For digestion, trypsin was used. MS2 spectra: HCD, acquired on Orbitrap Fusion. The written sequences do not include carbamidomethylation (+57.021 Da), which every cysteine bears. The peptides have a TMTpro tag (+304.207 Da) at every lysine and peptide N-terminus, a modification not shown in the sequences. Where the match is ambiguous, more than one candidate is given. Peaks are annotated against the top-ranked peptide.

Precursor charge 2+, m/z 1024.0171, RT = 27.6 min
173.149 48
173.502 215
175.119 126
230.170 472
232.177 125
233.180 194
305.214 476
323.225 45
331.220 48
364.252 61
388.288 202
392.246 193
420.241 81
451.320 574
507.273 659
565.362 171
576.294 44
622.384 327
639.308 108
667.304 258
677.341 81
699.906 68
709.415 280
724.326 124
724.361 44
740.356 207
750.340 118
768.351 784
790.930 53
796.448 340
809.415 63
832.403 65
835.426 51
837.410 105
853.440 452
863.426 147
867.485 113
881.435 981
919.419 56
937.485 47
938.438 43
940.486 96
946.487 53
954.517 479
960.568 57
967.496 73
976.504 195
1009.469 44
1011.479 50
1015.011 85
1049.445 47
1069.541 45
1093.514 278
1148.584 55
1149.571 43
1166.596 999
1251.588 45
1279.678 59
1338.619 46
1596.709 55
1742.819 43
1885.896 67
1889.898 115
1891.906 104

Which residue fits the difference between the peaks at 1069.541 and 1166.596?
The step is 97.055; proline (P) has residue mass 97.053 and matches it.

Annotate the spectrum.
- y1, 451.320
- y2, 565.362
- y3, 622.384
- y4, 709.415
- y5, 796.448
- y6, 867.485
- y7, 954.517
- y8, 1069.541
- y9, 1166.596
- y10, 1279.678
- b1, 392.246
- b2, 507.273
- b3, 667.304
- b4, 768.351
- b5, 881.435
- b7, 1093.514
- b9, 1251.588
- b10, 1338.619
- b13, 1596.709
- y7-17, 937.485
- y9-18, 1148.584
- y9-17, 1149.571
- b4-18, 750.340
- b5-18, 863.426
- a1, 364.252
- a3, 639.308
- a4, 740.356
- a5, 853.440
- parent-18(2+), 1015.011
- whole tag, 305.214

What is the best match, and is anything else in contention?
SDCTLPDSASSGNK
Reliability: near certain

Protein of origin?
Ribosome quality control complex subunit TCF25 (Tcf25, A0A8I6ASZ5), residues 81 to 94; the same sequence is also encoded elsewhere (other genes: 1).

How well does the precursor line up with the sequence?
From the calculated m/z, 1024.0165, an error of +0.6 ppm follows.